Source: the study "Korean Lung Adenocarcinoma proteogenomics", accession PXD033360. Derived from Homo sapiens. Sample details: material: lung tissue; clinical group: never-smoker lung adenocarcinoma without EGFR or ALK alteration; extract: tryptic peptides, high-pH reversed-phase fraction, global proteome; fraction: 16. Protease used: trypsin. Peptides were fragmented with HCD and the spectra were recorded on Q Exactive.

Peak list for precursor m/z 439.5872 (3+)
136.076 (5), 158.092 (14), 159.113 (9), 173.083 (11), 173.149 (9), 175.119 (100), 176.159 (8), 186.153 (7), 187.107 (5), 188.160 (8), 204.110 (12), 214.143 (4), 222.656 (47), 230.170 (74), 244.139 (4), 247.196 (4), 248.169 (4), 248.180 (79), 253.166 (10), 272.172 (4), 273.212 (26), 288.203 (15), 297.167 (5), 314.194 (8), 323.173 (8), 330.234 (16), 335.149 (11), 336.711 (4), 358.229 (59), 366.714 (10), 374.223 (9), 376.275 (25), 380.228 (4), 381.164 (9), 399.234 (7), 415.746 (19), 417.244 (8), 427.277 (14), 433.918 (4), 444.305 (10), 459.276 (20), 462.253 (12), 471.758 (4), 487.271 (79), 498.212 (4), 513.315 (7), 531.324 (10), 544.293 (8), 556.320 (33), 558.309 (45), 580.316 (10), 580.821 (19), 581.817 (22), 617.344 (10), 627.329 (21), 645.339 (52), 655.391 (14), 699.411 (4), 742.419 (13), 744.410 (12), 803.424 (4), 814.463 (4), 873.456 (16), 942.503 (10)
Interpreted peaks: 175.119 = y1 | 444.305 = y3 | 222.656 = y3++ | 336.711 = y5++ | 380.228 = y6++ | 415.746 = y7++ | 358.229 = b1 | 487.271 = b2 | 558.309 = b3 | 645.339 = b4 | 744.410 = b5 | 873.456 = b6 | 158.092 = y1-NH3 | 314.194 = y2-NH3 | 427.277 = y3-NH3 | 214.143 = y3-NH3++ | 556.320 = y4-NH3 | 655.391 = y5-NH3 | 742.419 = y6-NH3 | 942.503 = y8-NH3 | 471.758 = y8-NH3++ | 627.329 = b4-H2O | 330.234 = a1 | 459.276 = a2 | 617.344 = a4 | 159.113 = int(SV-CO) | 187.107 = int(SV) | 399.234 = int(ELR) | 230.170 = tag ion
Top hit: [+229.1629]-QEASVELRR (prob. 99%)
Molecular formula: C52[13C]4H98N17[15N]O18
Theoretical neutral mass: 1315.7411 Da
Precursor error: -1.0 ppm
Matched intensity: 64%
Bond coverage: 7 of 8
Taxon: Homo sapiens
Measured neutral mass: 1315.740 Da
Order not shown by the fragments: L7-R8